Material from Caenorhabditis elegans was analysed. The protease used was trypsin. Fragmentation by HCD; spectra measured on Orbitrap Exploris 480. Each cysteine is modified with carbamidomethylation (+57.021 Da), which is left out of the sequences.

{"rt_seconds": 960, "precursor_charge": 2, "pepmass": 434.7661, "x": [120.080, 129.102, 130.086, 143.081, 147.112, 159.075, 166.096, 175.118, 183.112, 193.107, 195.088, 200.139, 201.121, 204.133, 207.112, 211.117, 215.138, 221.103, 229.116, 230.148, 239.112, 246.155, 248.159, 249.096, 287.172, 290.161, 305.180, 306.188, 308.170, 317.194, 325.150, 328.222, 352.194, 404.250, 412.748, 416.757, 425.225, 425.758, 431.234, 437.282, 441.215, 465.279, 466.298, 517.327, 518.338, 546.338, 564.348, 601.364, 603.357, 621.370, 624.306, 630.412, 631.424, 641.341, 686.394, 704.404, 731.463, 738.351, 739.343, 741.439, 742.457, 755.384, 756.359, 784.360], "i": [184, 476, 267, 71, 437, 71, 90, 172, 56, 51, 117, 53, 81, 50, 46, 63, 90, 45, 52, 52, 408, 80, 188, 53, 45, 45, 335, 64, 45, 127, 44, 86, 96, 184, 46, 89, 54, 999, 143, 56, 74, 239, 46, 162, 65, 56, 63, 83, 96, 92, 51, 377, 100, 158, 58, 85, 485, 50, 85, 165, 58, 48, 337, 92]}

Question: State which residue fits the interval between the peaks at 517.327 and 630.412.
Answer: Subtraction gives 113.085, which matches the residue mass of leucine or isoleucine (L/I) (113.084).

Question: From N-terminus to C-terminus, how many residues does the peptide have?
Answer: The peptide is 8 residues long.

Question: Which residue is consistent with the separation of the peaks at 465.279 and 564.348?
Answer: Gap: 99.069 | Match: valine (V) | Residue mass: 99.068

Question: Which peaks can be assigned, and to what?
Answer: 129.102 y1-H2O | 130.086 y1-NH3 | 147.112 y1 | 159.075 int GT | 211.117 a2 | 215.138 int TI | 221.103 b2-H2O | 230.148 y2-H2O | 239.112 b2 | 248.159 y2 | 287.172 y3-H2O | 305.180 y3 | 328.222 int TIL | 352.194 b3 | 404.250 y4 | 425.758 parent-H2O 2+ | 437.282 a4 | 465.279 b4 | 517.327 y5 | 546.338 b5-H2O | 564.348 b5 | 603.357 b6-H2O | 621.370 b6 | 630.412 y6 | 704.404 b7-H2O | 731.463 y7

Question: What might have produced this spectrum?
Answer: HTILVGTK, confident

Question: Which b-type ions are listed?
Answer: b2, b3, b4, b5 and b6.

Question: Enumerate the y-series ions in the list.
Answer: y1, y2, y3, y4, y5, y6 and y7.

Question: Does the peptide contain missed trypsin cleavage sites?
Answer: None.